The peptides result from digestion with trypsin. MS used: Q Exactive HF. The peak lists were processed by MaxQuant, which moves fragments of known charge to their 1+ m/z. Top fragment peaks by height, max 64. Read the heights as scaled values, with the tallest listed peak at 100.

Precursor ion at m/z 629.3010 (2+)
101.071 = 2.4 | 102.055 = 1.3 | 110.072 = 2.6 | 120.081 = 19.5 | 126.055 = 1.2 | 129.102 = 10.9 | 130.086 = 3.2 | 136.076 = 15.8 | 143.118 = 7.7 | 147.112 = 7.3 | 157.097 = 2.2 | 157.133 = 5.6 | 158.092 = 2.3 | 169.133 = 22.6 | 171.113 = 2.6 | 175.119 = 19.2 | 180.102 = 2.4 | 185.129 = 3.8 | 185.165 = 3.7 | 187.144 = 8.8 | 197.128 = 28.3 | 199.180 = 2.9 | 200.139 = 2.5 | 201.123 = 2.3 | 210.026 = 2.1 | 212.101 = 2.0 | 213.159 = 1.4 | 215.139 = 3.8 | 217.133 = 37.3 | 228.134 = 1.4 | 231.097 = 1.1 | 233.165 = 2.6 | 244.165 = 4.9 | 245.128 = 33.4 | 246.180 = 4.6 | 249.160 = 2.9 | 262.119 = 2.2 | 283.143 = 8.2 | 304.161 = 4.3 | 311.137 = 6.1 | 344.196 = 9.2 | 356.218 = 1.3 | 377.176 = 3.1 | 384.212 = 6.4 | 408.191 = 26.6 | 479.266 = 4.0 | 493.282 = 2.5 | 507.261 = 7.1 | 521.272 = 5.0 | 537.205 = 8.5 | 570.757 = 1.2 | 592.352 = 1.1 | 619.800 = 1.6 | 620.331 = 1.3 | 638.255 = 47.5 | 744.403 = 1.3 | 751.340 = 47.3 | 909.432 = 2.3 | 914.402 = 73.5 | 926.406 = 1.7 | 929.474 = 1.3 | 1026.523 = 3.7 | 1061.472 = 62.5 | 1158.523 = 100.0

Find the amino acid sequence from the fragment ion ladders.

A neutral mass of 1256.587 Da follows from the precursor at m/z 629.3010 with charge 2+.

y series read C-terminus first; origin at water plus a proton (19.018):
y1 175.119: +156.101 = R
y3 377.176: +202.057 = tentatively D + S, order unknown
y4 537.205: +160.029 = C(+57.02)
y5 638.255: +101.050 = T
y6 751.340: +113.085 = L/I
y7 914.402: +163.062 = Y
y8 1061.472: +147.070 = F
y9 1158.523: +97.051 = P
Delta mass, final y ion to intact peptide (MH+): 99.07 = V

b series (read from the N-terminus; start 1.007, a proton):
b2 197.128: +196.121 = tentatively P + V, order unknown
b3 344.196: +147.068 = F
b4 507.261: +163.065 = Y

These singly charged ions give only part of the sequence: VPFYLTC[Carbamidomethyl][gap 202.057]R. Read L as L or I.

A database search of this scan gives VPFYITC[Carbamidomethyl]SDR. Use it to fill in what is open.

SD accounts for the 202.057 gap (calc. 202.059).
Its calculated mass is 1256.586 Da, and the precursor gives 1256.587.

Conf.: very strong
Interpreted peaks: imm F at 120.081 | imm Y at 136.076 | y1-NH3 at 158.092 | a2 at 169.133 | y1 at 175.119 | internal IT-CO at 187.144 | b2 at 197.128 | internal IT at 215.139 | internal PF-CO at 217.133 | internal PF at 245.128 | internal FY-CO at 283.143 | internal FY at 311.137 | b3 at 344.196 | y3 at 377.176 | internal PFY at 408.191 | a4 at 479.266 | b4 at 507.261 | internal PFYI at 521.272 | y4 at 537.205 | y9-H2O++ at 570.757 | y5 at 638.255 | y6 at 751.340 | y7 at 914.402 | y8 at 1061.472 | y9 at 1158.523